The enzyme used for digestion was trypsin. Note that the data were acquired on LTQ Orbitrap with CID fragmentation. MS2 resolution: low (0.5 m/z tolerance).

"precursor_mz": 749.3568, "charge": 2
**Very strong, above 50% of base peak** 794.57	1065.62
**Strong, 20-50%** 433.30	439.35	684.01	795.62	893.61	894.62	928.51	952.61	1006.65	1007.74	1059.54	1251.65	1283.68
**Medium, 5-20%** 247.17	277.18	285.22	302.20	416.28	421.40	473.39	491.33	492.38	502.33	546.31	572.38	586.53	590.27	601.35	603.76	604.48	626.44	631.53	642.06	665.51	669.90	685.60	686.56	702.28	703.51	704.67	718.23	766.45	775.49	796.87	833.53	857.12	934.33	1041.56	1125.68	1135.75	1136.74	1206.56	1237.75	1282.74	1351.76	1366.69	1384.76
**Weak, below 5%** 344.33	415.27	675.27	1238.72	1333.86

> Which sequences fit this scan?
KYFPETWIWDL
Posterior probability: 0.99
Runners-up: none

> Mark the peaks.
1065.62: b8
1251.65: b9
1059.54: y8
952.61: b7
439.35: b3
684.01: b10++
433.30: y3
665.51: b5
766.45: b6
416.28: y3-NH3
247.17: y2
1206.56: y9
1366.69: b10
833.53: y6
421.40: b3-H2O
546.31: y4
1351.76: y10-H2O
1041.56: y8-H2O
415.27: y3-H2O

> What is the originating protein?
Alpha-2-macroglobulin (A2M, P01023), residues 733 to 743; it is shared, with other genes numbering 1.